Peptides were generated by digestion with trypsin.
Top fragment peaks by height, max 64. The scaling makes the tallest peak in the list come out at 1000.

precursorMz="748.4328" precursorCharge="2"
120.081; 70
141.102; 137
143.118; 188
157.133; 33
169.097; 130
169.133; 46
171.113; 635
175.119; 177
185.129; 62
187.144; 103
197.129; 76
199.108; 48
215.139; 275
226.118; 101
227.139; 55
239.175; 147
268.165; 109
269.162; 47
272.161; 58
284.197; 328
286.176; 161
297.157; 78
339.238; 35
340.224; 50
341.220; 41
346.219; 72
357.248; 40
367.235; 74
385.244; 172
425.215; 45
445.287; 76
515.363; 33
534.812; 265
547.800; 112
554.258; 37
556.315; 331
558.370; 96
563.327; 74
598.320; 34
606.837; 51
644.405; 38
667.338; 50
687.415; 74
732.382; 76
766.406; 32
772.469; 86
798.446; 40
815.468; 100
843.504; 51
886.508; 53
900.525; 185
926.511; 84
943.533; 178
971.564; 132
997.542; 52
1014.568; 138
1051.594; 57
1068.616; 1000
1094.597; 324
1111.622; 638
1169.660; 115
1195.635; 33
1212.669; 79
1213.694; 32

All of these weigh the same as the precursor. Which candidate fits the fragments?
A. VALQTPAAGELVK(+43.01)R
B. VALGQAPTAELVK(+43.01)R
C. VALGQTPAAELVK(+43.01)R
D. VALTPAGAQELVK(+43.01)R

(D)
The counts of b and y ions that match are 12 for A, 11 for B, 11 for C and 16 for D.

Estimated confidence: good
Peak annotations:
  1111.622 y10
  171.113 b2
  556.315 y10 2+
  284.197 b3
  1094.597 y10-NH3
  215.139 int LT
  143.118 a2
  943.533 y8
  175.119 y1
  385.244 b4
  286.176 int ALT
  1014.568 y9
  141.102 int PA-CO
  169.097 int PA
  547.800 y10-NH3 2+
  268.165 int ALT-H2O
  187.144 int LT-CO
  226.118 int PAG
  815.468 y6
  558.370 y4
  926.511 y8-NH3
  1212.669 y11
  297.157 int PAGA
  445.287 y3
  197.129 int LT-H2O
  367.235 b4-H2O
  687.415 y5
  346.219 y2
  185.129 int AL
  886.508 y7
  997.542 y9-NH3
  606.837 y11 2+
  199.108 int TP
  425.215 int PAGAQ
  357.248 a4
  798.446 y6-NH3
  554.258 int PAGAQE
  598.320 y11-NH3 2+
  157.133 int AL-CO
  1195.635 y11-NH3